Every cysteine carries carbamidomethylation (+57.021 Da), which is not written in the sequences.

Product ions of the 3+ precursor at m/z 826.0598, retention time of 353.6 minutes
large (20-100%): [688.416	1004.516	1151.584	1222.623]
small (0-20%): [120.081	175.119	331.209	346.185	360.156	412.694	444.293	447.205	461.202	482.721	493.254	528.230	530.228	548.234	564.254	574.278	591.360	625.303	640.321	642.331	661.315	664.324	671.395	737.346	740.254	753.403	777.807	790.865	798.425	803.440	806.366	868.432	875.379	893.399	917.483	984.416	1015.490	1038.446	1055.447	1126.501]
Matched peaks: 175.119 is y(1) +R, 331.209 is y(3) +GV, 444.293 is y(4) +L, 591.360 is y(5) +F, 688.416 is y(6) +P, 803.440 is y(7) +D, 917.483 is y(8) +N, 1004.516 is y(9) +S, 1151.584 is y(10) +F, 1222.623 is y(11) +A, 1015.490 is y(18)++, 548.234 is b(5), 661.315 is b(6) +L, 984.416 is b(8) +YC, 1055.447 is b(9) +A, 1126.501 is b(10) +A, 671.395 is y(6)-NH3, 530.228 is b(5)-H2O, 806.366 is b(7)-H2O, 360.156 is PFD internal, 461.202 is PFDT internal, 737.346 is PFDTLY internal, 120.081 is imm. F
Plausible peptides:
* SPFDTLYCAAQAFSNDPFLGVR - confident
Mods: only the fixed ones
Chemical formula: C112H162N28O34S
Error: +1.9 ppm
Bonds covered: 16 of 21
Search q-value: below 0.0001
Taxon: Toxoplasma gondii
Neutral mass: 2475.158 Da
Order not shown by the fragments: S1-D4, Y7-C8, G20-V21

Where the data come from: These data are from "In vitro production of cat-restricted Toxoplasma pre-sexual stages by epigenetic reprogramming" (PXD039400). Species listed for the study: Homo sapiens and Toxoplasma gondii RH. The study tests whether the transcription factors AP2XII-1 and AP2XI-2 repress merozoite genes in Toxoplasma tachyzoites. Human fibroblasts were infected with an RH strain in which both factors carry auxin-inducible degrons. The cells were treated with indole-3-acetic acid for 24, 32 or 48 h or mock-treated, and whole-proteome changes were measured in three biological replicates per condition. Sample conditions: strain: RH AP2XII-1 mAID / AP2XI-2 mAID; material: infected human foreskin fibroblast cells; genotype: AP2XII-1 and AP2XI-2 conditional double knockdown (auxin-inducible degron); treatment: indole-3-acetic acid (AP2 depletion); time: 48 h; medium: DMEM with 10% fetal bovine serum. The proteins had been digested by trypsin. Spectrometer: Q Exactive HF.